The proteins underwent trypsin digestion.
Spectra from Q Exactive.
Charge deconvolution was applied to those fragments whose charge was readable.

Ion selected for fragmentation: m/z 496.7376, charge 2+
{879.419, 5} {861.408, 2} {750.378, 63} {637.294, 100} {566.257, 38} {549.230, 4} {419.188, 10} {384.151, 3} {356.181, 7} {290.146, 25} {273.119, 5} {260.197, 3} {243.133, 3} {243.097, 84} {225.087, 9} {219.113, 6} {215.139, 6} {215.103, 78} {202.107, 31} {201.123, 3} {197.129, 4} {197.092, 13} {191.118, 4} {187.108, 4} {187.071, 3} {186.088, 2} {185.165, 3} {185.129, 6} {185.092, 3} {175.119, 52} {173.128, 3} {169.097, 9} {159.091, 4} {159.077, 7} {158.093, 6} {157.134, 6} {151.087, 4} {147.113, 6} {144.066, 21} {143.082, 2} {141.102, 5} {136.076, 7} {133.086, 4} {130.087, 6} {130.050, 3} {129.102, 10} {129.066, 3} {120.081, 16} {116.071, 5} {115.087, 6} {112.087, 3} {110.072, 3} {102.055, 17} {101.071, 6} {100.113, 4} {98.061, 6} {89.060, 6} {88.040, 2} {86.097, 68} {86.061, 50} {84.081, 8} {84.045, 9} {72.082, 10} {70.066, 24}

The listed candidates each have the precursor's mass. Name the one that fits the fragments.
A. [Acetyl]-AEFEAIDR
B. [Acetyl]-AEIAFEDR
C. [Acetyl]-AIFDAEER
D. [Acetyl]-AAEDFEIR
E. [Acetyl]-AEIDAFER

Answer: B
The b and y ions that match come to 5 for A, 9 for B, 2 for C, 3 for D and 6 for E.

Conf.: good, 85%
Matched peaks:
- y1, 175.119
- y2, 290.146
- y3, 419.188
- y4, 566.257
- y5, 637.294
- y6, 750.378
- y7, 879.419
- b2, 243.097
- b3, 356.181
- y1-NH3, 158.093
- y2-NH3, 273.119
- y4-NH3, 549.230
- y7-H2O, 861.408
- b2-H2O, 225.087
- a1, 86.061
- a2, 215.103
- internal IA-CO, 157.134
- internal IA, 185.129
- internal AF-CO, 191.118
- internal EI-CO, 215.139
- internal AF, 219.113
- internal EI, 243.133
- imm. E-H2O, 84.045
- imm. L/I, 86.097
- imm. D, 88.040
- imm. E, 102.055
- imm. R-NH3, 112.087
- imm. F, 120.081